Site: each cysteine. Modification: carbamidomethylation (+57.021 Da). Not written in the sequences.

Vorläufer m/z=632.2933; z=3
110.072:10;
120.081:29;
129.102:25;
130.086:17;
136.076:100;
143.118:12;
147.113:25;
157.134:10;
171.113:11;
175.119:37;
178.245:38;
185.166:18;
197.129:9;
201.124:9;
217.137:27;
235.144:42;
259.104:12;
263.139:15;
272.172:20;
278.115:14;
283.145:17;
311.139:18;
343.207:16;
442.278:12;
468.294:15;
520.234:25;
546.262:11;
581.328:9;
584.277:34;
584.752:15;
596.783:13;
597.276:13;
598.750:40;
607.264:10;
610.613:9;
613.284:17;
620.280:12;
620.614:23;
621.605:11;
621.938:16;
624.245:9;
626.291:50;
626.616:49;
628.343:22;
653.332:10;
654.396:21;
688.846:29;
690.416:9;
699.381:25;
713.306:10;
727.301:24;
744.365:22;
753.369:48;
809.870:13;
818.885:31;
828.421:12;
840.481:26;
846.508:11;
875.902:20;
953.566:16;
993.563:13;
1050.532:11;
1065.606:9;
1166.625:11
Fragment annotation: y1 (175.119) | y3 (343.207) | y4 (442.278) | y6 (628.343) | y7 (699.381) | y12^2 (596.783) | y13^2 (653.332) | y14^2 (688.846) | y15^2 (753.369) | y16^2 (818.885) | y16^3 (546.262) | y17^3 (584.277) | y18^3 (613.284) | b3 (259.104) | y15-18^2 (744.365) | p-18^3 (626.291) | p-17^3 (626.616)
Ranked matches:
- GSNMEAIAAAIEAGEVPAR + a calcium ion in place of two protons (+37.947 Da) (site open) (0.90)

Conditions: This sample is of Moorella thermoacetica ATCC 39073 origin. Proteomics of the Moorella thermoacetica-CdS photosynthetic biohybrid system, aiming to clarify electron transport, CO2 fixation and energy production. Proteins extracted with 1% SDS and 8 M urea, sonicated, trypsin digested, C18 spin column cleanup; EASY-nano-LC 1200 coupled to Orbitrap Fusion Lumos, DDA, label-free. The sample: strain: ATCC 39073. Proteolytic enzyme: trypsin. The spectra come from Orbitrap Fusion Lumos, and fragmentation was by HCD.